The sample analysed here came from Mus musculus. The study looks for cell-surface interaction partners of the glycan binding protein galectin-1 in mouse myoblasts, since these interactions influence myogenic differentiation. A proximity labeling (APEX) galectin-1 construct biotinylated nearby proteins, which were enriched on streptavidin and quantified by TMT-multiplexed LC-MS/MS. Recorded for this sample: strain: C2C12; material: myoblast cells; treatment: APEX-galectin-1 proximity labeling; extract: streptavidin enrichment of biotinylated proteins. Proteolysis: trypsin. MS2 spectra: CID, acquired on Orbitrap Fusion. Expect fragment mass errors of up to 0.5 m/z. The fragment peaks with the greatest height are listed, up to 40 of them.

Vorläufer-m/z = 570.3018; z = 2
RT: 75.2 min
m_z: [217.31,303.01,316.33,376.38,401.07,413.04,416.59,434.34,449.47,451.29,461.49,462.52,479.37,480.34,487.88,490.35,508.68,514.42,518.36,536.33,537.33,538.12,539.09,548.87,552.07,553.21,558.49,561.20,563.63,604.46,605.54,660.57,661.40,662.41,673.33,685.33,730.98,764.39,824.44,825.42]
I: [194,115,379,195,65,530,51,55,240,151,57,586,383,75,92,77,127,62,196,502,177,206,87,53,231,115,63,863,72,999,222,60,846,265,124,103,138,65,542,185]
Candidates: {"SEVYGPMK(tmt)": "99%"}
Molecular formula: C48[13C]4H83N10[15N]O15S | Bond coverage: 5 of 7 | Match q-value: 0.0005 | Protein: Aminopeptidase N (Anpep, P97449) | Residues: 711-718 | Observed mass: 1138.589 Da | Stretches of unproven order: S1-E2, P6-M7
Ions assigned:
y(1)	376.38
y(3)	604.46
y(4)	661.40
y(5)	824.44
y(5)²⁺	413.04
y(6)²⁺	462.52
b(2)	217.31
b(3)	316.33
b(4)	479.37
b(5)	536.33
b(7)	764.39
y(2)-NH3	490.35
b(4)-H2O	461.49
b(5)-H2O	518.36
a(4)	451.29
precursor-H2O²⁺	561.20
b(4) 13C	480.34
b(5) 13C	537.33
y(3) 13C	605.54
y(4) 13C	662.41
y(5) 13C	825.42